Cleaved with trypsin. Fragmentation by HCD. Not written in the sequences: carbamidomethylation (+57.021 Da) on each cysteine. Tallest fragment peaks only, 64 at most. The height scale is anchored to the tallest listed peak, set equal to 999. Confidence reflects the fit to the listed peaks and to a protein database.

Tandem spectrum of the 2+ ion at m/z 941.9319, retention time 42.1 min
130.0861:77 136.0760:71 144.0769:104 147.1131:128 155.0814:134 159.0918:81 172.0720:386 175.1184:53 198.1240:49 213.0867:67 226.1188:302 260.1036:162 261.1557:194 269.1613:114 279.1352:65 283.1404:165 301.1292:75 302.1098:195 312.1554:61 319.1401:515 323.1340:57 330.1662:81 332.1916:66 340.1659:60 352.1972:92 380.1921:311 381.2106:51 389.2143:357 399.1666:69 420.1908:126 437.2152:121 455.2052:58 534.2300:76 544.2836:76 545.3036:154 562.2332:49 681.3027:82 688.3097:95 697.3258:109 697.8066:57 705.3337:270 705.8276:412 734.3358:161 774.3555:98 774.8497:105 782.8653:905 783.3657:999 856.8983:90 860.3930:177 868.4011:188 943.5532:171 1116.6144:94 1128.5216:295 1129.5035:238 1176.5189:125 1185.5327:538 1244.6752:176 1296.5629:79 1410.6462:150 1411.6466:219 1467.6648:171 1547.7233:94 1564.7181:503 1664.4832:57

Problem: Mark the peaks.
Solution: 147.11 -> y(1) +K | 261.16 -> y(2) +N | 332.19 -> y(3) +A | 389.21 -> y(4) +G | 545.30 -> y(6) +GV | 705.33 -> y(7) +C | 868.40 -> y(8) +Y | 1128.52 -> y(10) +PY | 1185.53 -> y(11) +G | 1410.65 -> y(13) +PQ | 705.83 -> y(13)++ | 1467.66 -> y(14) +G | 734.34 -> y(14)++ | 1564.72 -> y(15) +P | 782.87 -> y(15)++ | 172.07 -> b(2) +NG | 319.14 -> b(3) +F | 130.09 -> y(1)-NH3 | 688.31 -> y(7)-NH3 | 1296.56 -> y(12)-NH3 | 774.36 -> y(15)-NH3++ | 301.13 -> b(3)-H2O | 302.11 -> b(3)-NH3 | 399.17 -> b(4)-NH3 | 455.21 -> b(5)-H2O | 681.30 -> b(7)-NH3 | 144.08 -> a(2) | 155.08 -> int. PG | 198.12 -> int. PQ-CO | 226.12 -> int. PQ | 283.14 -> int. GPQ | 380.19 -> int. PGPQ | 437.22 -> int. PGPQG | 136.08 -> Imm-Y | 783.37 -> y(15)++ M+1 | 1411.65 -> y(13) M+1

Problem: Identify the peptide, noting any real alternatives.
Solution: NGFPGPQGPYYCGVGANK [secure, 99%]